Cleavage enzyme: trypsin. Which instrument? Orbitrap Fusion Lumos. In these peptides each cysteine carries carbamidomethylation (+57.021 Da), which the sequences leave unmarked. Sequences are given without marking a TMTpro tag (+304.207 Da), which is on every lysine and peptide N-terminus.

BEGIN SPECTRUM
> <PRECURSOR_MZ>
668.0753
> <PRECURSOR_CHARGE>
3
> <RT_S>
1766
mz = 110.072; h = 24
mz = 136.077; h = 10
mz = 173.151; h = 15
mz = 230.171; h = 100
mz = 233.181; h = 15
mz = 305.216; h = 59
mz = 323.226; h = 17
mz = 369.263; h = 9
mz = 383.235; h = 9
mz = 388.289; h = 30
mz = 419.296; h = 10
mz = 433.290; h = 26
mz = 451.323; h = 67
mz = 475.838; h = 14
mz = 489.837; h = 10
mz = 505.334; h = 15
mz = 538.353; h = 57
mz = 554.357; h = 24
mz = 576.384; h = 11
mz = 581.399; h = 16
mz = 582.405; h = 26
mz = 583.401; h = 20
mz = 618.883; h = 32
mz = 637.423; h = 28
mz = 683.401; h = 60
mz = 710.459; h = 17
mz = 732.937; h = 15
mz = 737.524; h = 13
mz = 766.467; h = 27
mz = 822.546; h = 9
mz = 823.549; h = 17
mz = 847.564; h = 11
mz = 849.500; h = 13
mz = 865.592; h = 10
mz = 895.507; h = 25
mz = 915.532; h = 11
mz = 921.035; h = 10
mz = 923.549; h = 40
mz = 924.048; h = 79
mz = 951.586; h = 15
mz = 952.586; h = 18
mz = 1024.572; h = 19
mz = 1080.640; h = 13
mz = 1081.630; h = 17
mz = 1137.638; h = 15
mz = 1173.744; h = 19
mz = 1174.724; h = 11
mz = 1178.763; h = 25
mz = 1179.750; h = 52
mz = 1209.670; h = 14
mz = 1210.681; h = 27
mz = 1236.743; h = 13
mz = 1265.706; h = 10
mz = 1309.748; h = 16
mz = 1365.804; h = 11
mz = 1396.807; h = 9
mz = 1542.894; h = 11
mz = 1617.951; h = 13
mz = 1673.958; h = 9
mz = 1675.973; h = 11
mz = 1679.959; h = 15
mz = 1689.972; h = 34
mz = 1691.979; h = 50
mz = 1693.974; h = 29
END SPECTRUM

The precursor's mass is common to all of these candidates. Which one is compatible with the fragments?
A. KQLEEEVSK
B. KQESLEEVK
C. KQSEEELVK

Option A, KQLEEEVSK.

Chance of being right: 0.99
Fragment matches: {"y1 +K": 451.323, "y2 +S": 538.353, "y3 +V": 637.423, "y4 +E": 766.467, "y5 +E": 895.507, "y6 +E": 1024.572, "y7 +L": 1137.638, "y8 +Q": 1265.706, "b1 +K": 737.524, "b1²⁺": 369.263, "b2 +Q": 865.592, "b2²⁺": 433.290, "b3²⁺ +L": 489.837, "b4²⁺ +E": 554.357, "b5 +E": 1236.743, "b5²⁺": 618.883, "b6 +E": 1365.804, "b6²⁺": 683.401, "b7²⁺ +V": 732.937, "b2-H2O": 847.564, "intact tag": 305.216}